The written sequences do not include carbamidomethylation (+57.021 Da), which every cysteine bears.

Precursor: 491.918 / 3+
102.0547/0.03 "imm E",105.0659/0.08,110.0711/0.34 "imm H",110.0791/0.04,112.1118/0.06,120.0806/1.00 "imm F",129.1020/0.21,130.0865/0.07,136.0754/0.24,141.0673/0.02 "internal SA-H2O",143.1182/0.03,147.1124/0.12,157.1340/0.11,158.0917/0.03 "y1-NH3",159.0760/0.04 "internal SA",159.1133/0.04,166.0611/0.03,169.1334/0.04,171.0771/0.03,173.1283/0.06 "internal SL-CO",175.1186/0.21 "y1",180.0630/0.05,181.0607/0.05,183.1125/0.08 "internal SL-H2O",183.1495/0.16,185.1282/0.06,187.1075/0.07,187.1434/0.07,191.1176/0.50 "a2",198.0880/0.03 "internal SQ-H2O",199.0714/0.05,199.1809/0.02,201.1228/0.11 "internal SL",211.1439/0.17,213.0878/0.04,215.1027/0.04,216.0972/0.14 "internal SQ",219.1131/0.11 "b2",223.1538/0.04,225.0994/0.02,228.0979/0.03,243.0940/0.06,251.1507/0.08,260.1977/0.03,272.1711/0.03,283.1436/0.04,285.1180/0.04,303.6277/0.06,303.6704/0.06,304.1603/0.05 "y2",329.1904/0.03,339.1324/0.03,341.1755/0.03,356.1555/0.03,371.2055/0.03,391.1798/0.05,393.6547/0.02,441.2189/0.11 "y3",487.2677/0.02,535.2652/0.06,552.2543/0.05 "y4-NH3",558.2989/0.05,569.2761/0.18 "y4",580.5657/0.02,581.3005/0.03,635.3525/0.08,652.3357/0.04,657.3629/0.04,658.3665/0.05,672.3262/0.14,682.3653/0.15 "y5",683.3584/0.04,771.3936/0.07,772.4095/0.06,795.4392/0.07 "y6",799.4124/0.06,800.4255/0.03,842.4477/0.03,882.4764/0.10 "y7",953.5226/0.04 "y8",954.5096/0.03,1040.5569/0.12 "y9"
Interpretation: AFSQSASLIQHER
Confidence: confident
Molecular formula: C63H100N20O21; Monoisotopic mass: 1472.7372 Da; Intensity explained: 51%; Cleavages seen: 10 of 12; Order not fixed by the main ion series: A1-F2, S3-Q4

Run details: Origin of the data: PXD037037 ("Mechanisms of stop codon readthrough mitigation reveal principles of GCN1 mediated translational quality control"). The study's record names Caenorhabditis elegans and Homo sapiens. Protease: trypsin. Spectra were recorded on Q Exactive HF using HCD fragmentation.